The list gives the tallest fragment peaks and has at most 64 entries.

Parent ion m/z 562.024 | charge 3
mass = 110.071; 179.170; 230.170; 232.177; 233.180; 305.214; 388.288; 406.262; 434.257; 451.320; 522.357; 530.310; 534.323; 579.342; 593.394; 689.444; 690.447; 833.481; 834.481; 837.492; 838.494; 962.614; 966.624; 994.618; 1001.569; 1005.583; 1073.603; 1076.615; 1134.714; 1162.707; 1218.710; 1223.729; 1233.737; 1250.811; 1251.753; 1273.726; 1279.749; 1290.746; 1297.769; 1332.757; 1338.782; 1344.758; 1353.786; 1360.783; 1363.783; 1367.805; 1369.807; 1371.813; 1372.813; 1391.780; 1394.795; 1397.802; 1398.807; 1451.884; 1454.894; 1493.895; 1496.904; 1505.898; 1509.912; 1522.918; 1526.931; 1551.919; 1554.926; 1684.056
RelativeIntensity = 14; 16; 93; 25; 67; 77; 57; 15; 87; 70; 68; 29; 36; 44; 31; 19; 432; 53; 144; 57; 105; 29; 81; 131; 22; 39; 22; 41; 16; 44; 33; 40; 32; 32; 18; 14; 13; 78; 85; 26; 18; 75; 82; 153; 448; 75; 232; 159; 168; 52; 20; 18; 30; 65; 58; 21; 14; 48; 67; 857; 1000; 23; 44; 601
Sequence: (tmtpro)-EQK(tmtpro)PAAK(tmtpro) [99%]
Explained intensity: 26% | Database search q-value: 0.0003 | Stretches of unproven order: Q2-K3
Peak assignments: tag ion 305.214; a1 406.262; b1 434.257; y1 451.320; y2 522.357; a2 534.323; y3 593.394; y4 690.447; a3 966.624; b3 994.618; a5 1134.714; b5 1162.707; b6 1233.737; y6 1250.811; prec 1684.056

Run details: Taxonomy: Rattus norvegicus. Recorded for this sample: material: hippocampus; time: aged (70 weeks old at start); tmt mix: ethanol gavage and water gavage rats; fraction: 8. The sample was digested using trypsin. Which instrument? Q Exactive HF.